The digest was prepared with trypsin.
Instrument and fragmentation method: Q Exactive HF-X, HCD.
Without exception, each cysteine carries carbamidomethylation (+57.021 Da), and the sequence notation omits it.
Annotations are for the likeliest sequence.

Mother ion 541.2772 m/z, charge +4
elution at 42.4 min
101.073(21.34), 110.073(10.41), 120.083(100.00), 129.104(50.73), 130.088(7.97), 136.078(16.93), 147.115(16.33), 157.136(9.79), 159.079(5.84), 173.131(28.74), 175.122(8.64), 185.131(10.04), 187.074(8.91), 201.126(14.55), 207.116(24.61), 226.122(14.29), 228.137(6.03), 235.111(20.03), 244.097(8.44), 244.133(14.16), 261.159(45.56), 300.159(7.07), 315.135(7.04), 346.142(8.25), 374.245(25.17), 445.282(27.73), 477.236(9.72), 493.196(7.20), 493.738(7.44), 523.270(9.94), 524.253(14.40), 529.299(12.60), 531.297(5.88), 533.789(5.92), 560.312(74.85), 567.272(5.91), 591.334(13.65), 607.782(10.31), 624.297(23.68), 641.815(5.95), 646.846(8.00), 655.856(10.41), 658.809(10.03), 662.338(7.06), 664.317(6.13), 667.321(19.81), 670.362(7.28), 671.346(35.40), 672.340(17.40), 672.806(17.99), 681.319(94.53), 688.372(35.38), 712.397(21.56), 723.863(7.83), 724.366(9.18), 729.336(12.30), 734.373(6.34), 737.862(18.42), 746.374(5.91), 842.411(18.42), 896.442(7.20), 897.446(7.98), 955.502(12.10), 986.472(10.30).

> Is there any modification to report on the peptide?
Nope.

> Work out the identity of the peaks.
imm Q: 101.073
imm H: 110.073
imm F: 120.083
y1-18: 129.104
y1-17: 130.088
y1: 147.115
internal-AL-28: 157.136
internal-DA-28: 159.079
internal-AL: 185.131
internal-DA: 187.074
a2: 207.116
internal-NL: 228.137
b2: 235.111
internal-QD: 244.097
y2-17: 244.133
y2: 261.159
internal-DAL: 300.159
internal-QDA: 315.135
b3-18: 346.142
y3: 374.245
y4: 445.282
b4: 493.196
b8^2: 493.738
y5: 560.312
b9^2: 567.272
b10^2: 624.297
y6-18: 670.362
y6-17: 671.346
y17^3: 672.340
b11-17^2: 672.806
b11^2: 681.319
y6: 688.372
b12^2: 737.862
b8: 986.472

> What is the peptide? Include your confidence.
1. FSEEKVEHFNNLQDALNK (confident)

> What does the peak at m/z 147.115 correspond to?
It is y1 at m/z 147.115: the last residue (K), charge 1+.

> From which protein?
Arabinan synthesis protein (CKN69_12100, A0A2R8A1W9, Carnobacterium divergens), residues 52 to 69 (not unique: other genes encoding it, 2).

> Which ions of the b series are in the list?
b2, b4, b8, b9, b10, b11 and b12.

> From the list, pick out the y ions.
y1, y2, y3, y4, y5, y6 and y17.